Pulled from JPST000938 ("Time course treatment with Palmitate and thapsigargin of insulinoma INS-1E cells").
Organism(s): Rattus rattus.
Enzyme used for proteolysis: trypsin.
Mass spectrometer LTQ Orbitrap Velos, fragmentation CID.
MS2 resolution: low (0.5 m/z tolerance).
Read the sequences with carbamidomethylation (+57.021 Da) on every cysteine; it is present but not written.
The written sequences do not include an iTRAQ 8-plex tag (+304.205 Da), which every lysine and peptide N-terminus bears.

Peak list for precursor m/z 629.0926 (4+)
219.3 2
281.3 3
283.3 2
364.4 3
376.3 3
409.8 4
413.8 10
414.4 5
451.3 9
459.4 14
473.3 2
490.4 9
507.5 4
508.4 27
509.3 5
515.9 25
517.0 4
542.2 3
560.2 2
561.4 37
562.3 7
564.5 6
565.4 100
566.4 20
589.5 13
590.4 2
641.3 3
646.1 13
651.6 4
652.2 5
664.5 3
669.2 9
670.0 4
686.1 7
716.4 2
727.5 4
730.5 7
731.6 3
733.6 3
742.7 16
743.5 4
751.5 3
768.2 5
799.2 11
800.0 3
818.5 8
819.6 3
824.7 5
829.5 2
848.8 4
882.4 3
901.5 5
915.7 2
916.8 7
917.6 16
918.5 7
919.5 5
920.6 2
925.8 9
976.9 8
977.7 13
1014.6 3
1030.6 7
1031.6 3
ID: ANAPCVIFIDELDSVGGK (confidence 0.99)
Modifications: only the fixed ones; Molecular formula: C97[13C]14H181N27[15N]2O34S; Theoretical neutral mass: 2512.3457 Da; Error: -1.7 ppm; Matched intensity: 71%; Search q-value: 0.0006; From protein: ATP-dependent zinc metalloprotease YME1L1 (Yme1l1, Q925S8)
Fragment annotation:
b1	376.3
y1	451.3
b6^2	459.4
b2-17	473.3
b2 or y2-18	490.4
y2	508.4
y2 iso1	509.3
b7^2	515.9
b3	561.4
b3 iso1	562.3
y3	565.4
y3 iso1	566.4
b8^2	589.5
b9^2	646.1
y4	664.5
y10^2	669.2
y11^2	742.7
y5	751.5
y12^2	799.2
b5	818.5
b5 iso1	819.6
b6	917.6
b6 iso1	918.5
b14^2	925.8
y15^2	976.9
b7	1030.6
b7 iso1	1031.6